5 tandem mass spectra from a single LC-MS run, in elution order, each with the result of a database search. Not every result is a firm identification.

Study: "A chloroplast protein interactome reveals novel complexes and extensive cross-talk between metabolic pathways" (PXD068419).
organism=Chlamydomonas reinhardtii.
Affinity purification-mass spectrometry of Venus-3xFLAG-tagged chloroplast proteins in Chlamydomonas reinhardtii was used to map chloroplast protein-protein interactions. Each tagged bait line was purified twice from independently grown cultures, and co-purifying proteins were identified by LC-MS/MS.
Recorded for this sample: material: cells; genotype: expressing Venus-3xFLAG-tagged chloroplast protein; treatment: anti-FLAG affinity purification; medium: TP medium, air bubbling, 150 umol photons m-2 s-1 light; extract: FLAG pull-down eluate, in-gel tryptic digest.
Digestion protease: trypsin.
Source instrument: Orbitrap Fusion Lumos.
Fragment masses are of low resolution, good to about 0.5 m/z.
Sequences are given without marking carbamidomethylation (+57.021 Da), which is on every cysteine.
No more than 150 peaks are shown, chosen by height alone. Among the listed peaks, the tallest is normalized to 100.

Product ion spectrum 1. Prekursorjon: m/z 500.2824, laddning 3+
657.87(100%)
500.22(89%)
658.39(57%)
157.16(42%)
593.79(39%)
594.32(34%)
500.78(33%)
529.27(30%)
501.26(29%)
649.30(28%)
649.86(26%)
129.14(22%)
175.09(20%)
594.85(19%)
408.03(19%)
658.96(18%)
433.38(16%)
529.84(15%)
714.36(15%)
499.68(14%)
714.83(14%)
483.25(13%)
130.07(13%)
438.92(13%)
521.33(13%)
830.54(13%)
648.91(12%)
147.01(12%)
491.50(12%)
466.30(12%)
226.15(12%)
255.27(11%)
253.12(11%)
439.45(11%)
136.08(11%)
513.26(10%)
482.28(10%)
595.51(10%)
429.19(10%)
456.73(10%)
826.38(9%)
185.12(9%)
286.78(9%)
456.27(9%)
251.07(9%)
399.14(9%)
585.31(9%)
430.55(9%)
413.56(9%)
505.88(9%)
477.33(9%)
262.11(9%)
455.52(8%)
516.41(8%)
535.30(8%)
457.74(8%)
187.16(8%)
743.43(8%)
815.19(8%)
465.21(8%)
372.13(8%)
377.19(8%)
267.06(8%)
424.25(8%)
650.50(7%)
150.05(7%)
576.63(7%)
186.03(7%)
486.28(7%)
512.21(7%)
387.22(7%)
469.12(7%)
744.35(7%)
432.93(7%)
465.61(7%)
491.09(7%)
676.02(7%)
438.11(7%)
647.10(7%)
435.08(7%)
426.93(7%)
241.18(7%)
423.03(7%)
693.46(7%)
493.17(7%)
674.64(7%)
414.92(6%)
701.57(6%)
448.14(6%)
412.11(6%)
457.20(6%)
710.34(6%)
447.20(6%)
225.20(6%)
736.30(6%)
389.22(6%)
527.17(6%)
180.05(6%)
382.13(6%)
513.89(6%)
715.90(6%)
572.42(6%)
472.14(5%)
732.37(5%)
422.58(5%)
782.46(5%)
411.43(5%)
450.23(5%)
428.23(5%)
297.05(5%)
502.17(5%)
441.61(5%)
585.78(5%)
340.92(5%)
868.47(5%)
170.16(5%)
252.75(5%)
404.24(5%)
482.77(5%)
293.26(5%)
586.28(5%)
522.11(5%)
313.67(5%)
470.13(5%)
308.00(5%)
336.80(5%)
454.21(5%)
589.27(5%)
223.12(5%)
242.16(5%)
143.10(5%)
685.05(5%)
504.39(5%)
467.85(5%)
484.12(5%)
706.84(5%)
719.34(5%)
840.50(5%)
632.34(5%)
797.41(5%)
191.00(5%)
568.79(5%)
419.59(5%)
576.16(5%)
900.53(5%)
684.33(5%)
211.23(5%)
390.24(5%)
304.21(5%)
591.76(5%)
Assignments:
657.87  y11^2
157.16  a2 or y1-H2O
593.79  y10^2
529.27  y9^2
175.09  y1
714.36  y12^2
830.54  y7
513.26  b5
185.12  b2
387.22  y3
572.42  y5
Leading candidate: ALQEAREEGKLVR (99%)
PTMs: none
Chemical formula: C63H111N21O21
Theoretical neutral mass: 1497.8263 Da
Explained intensity: 18%
Protein: Aminotransferase class I/classII large domain-containing protein (CHLRE_10g451950v5, A8HZZ4)
Protein positions: 248-260
Measured neutral mass: 1497.825 Da

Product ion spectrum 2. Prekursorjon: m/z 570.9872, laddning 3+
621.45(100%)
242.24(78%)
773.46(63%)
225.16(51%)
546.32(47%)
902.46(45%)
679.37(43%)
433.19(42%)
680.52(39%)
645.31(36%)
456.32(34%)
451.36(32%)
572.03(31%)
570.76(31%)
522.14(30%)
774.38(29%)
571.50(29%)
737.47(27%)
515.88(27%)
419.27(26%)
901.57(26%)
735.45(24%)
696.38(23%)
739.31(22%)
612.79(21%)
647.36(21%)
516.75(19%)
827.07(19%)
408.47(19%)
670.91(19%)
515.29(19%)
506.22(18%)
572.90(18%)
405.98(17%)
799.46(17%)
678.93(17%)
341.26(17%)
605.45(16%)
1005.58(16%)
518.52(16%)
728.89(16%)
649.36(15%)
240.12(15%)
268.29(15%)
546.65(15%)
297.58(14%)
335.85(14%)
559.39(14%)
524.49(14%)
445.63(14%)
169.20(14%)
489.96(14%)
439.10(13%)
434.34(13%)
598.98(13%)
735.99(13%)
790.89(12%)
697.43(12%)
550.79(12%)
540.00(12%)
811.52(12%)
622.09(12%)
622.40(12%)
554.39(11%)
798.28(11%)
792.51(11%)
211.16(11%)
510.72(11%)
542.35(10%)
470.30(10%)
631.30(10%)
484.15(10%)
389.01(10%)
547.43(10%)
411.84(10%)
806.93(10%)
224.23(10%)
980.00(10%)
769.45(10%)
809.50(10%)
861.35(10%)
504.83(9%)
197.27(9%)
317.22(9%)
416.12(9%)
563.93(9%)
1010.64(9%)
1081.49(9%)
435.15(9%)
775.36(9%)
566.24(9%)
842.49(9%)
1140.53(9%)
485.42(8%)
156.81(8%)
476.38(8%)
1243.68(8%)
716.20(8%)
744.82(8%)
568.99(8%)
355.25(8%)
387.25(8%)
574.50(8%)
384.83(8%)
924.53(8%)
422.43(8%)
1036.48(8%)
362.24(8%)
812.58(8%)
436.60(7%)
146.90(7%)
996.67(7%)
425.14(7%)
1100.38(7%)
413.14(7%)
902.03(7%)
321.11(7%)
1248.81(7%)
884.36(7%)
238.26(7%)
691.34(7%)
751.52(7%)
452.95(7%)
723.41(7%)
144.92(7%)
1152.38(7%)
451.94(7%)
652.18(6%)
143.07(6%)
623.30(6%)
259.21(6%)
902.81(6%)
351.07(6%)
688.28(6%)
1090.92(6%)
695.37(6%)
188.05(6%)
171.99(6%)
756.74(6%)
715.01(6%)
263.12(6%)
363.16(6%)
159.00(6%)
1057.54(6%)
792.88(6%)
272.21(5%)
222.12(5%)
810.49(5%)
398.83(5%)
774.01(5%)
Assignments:
621.45  y13^2
242.24  b2
773.46  y9
225.16  b2-NH3
546.32  y6
433.19  y5
645.31  y7
451.36  y10^2
901.57  y10
735.45  y15^2
515.29  y11^2
405.98  b7^2
799.46  y16^2
678.93  y14^2
434.34  y5 M+1
470.30  b4
355.25  b3
387.25  y9^2
272.21  y3-NH3
Leading candidate: LQIDPDKKGAVIGSGGR (99%)
PTMs: none
Chemical formula: C73H127N23O24
Theoretical neutral mass: 1709.9424 Da
Explained intensity: 28%
Measured neutral mass: 1709.940 Da

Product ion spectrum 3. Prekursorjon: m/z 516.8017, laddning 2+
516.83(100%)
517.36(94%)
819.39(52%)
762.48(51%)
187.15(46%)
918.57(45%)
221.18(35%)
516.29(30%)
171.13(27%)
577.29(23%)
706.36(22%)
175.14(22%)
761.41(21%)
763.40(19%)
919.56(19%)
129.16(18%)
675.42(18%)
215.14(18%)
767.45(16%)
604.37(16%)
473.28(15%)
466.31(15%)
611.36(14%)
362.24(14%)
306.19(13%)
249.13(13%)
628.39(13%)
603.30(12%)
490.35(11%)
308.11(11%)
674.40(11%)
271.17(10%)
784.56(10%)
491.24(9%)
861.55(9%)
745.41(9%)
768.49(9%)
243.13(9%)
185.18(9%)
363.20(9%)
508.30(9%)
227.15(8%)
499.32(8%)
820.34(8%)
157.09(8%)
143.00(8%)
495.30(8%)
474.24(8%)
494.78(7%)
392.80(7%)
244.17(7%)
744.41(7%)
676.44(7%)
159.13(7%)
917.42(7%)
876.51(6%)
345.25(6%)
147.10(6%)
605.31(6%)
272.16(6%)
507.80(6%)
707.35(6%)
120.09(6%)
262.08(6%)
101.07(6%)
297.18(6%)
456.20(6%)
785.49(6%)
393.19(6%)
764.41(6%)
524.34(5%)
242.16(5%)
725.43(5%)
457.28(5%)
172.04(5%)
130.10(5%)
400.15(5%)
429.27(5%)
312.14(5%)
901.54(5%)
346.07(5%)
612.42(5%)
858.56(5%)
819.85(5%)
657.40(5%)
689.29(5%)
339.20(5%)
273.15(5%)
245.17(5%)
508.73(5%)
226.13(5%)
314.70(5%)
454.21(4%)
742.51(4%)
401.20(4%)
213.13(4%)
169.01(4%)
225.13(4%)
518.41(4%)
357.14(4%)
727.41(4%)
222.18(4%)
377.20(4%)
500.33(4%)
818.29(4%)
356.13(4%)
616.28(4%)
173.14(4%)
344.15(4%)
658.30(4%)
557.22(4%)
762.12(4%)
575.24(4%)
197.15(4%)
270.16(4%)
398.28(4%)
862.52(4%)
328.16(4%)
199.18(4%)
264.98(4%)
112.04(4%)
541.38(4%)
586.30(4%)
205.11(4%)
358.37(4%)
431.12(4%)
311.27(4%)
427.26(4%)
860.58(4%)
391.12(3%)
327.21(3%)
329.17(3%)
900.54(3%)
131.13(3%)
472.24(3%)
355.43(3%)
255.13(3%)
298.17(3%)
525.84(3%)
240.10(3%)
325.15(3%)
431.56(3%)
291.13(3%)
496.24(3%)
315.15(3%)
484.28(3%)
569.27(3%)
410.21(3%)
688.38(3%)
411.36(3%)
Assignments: -
Leading candidate: no reliable match
Measured neutral mass: 1031.589 Da

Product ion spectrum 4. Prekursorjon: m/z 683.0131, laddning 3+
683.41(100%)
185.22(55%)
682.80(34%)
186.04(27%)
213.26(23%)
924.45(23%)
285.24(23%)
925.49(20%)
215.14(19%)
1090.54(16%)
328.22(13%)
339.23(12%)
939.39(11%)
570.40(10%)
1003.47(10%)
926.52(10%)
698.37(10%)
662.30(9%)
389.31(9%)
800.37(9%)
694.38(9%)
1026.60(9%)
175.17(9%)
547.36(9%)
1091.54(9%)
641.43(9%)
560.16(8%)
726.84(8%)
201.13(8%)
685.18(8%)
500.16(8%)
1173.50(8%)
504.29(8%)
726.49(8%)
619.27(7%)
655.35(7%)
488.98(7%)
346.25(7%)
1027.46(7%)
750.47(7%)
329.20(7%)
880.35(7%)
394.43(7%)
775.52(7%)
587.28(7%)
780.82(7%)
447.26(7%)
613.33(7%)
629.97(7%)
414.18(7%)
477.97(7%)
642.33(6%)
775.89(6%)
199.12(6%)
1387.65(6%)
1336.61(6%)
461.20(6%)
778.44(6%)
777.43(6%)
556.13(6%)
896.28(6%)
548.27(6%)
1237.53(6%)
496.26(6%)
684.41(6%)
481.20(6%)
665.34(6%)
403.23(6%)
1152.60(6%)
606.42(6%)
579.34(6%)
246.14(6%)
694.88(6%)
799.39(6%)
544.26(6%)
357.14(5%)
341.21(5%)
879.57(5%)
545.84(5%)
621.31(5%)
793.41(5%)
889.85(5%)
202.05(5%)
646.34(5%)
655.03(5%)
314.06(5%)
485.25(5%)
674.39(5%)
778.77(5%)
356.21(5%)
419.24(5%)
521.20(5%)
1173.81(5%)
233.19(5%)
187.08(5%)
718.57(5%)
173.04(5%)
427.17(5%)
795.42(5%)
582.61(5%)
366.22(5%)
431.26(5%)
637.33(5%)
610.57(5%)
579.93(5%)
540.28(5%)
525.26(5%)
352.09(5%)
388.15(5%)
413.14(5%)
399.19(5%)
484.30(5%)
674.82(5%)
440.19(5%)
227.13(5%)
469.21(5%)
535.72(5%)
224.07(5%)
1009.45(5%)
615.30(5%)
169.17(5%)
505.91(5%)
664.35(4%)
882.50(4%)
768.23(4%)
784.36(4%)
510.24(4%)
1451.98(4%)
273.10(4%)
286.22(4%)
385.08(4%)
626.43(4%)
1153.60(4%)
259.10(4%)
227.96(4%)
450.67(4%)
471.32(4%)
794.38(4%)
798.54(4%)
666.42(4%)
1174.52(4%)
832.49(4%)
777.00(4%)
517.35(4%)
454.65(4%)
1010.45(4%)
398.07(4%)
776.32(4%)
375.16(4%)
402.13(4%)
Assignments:
185.22  a2
213.26  b2
1090.54  y10
1003.47  y9
389.31  y3
694.38  b7-NH3
175.17  y1
1091.54  y10 M+1
641.43  y5
504.29  y4
726.49  y13^2
619.27  y11^2
775.89  y14^2
1336.61  y12
1237.53  y11
799.39  y7
545.84  y10^2
Leading candidate: LVGQVVDVFSGM[Oxidation]GTHDTLR (98%)
PTMs: oxidation on M12
Chemical formula: C88H143N25O29S
Theoretical neutral mass: 2046.0204 Da
Explained intensity: 17%
Protein: RimM N-terminal domain-containing protein (CHLRE_03g191950v5, A0A2K3DYE1)
Protein positions: 237-255
Measured neutral mass: 2046.017 Da

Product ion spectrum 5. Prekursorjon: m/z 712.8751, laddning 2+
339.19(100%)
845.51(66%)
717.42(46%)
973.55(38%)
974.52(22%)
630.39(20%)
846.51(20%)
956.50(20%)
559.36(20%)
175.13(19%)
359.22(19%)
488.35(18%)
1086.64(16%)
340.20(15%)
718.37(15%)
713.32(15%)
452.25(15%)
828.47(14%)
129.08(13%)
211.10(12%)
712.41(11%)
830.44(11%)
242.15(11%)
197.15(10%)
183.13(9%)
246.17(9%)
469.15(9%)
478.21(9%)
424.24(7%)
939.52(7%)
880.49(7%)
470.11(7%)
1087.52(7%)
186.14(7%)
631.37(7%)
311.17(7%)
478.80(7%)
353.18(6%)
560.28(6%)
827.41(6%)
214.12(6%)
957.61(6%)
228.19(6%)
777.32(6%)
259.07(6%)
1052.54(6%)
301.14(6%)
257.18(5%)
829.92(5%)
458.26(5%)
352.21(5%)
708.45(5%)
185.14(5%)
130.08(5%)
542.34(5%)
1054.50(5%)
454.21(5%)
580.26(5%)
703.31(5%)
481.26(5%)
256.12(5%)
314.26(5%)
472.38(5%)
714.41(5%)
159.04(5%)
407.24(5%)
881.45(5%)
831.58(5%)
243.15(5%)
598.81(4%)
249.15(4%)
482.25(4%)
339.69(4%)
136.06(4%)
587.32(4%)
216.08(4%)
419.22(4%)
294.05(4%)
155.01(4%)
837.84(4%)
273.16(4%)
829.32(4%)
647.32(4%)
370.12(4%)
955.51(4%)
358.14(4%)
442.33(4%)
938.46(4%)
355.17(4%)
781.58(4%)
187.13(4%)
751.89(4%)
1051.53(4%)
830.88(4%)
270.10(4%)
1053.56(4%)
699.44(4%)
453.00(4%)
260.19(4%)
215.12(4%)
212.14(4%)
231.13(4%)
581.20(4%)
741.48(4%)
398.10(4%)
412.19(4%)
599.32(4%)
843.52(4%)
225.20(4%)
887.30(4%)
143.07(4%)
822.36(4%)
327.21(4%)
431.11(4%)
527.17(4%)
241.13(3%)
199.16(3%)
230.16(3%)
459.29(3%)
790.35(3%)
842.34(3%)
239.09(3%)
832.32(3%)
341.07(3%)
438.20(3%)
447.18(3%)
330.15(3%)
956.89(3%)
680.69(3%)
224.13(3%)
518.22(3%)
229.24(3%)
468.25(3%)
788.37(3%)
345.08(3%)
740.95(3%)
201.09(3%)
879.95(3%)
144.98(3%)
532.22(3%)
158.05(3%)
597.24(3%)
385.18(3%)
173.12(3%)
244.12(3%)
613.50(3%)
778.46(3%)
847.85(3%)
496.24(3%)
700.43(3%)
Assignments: -
Leading candidate: no confident match
Measured neutral mass: 1423.736 Da